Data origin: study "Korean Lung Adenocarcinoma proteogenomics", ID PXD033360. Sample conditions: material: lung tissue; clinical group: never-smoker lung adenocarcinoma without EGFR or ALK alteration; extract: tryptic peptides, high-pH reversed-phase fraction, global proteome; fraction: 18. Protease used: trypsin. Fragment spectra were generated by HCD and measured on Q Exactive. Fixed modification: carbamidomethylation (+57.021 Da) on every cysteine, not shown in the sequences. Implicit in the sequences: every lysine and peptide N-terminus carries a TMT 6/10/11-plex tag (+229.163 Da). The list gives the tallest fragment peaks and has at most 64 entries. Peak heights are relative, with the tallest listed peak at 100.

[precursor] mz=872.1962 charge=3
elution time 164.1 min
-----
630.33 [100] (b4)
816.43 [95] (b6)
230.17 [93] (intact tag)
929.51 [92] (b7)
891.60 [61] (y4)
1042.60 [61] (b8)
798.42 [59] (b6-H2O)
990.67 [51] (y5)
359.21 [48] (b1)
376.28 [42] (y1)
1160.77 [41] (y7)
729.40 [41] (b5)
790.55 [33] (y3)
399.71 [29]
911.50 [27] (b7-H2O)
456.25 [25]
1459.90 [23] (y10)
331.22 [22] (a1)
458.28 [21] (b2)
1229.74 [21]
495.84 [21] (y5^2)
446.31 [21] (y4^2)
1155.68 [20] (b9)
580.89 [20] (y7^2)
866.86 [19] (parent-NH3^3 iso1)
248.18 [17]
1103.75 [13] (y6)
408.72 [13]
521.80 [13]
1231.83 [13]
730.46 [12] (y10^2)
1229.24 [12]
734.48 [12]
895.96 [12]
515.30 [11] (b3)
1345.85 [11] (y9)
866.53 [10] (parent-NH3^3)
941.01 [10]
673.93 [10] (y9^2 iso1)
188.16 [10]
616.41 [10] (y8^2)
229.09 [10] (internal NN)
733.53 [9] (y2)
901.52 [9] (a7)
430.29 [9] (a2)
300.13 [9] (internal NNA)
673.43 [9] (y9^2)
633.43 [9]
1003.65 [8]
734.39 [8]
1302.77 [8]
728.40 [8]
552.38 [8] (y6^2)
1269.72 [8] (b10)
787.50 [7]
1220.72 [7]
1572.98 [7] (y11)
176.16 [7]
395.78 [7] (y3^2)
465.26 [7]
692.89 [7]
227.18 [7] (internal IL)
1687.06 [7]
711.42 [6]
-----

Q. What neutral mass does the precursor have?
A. The value is 2613.567 Da, the product of (m/z − 1.00728) and 3.

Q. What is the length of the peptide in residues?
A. 19 residues long.

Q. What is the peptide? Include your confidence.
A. EVGDVSILINNAGIVTGKK [confident, 99%]